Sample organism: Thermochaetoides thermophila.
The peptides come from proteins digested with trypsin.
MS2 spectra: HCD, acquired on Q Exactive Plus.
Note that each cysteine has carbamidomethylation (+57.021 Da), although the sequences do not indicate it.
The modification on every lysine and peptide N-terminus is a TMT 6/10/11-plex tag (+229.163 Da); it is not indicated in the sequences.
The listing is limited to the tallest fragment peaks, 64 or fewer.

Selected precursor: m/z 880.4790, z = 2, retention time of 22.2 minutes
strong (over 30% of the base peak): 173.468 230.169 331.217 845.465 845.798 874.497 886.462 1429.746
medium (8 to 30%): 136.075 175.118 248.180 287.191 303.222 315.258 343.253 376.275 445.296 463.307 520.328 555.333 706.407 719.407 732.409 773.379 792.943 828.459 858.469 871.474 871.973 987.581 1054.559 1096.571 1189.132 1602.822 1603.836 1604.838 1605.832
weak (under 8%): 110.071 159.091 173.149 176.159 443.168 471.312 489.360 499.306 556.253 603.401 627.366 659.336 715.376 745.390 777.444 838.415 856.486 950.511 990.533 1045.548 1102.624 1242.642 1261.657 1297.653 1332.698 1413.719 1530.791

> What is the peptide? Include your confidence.
TPACNLPAWGSK, near certain

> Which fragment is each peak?
imm(W) = 159.091, tag ion = 230.169, a1 = 303.222, b1 = 331.217, y1 = 376.275, internal PACN = 443.168, y2-H2O = 445.296, y2 = 463.307, a3 = 471.312, b3 = 499.306, y3 = 520.328, internal PACNL = 556.253, b4 = 659.336, y4 = 706.407, y11++ = 715.376, a5 = 745.390, b5 = 773.379, y5 = 777.444, y6-H2O = 856.486, a6 = 858.469, prec-H2O++ = 871.474, prec-NH3++ = 871.973, y6 = 874.497, b6 = 886.462, y7 = 987.581, b8 = 1054.559, y9 = 1261.657, b10 = 1297.653, y10 = 1332.698, y11 = 1429.746

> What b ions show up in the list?
b1, b3, b4, b5, b6, b8 and b10.

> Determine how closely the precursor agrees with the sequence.
A theoretical m/z of 880.4819 puts the error at -3.3 ppm.

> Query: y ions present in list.
y1, y2, y3, y4, y5, y6, y7, y9, y10 and y11.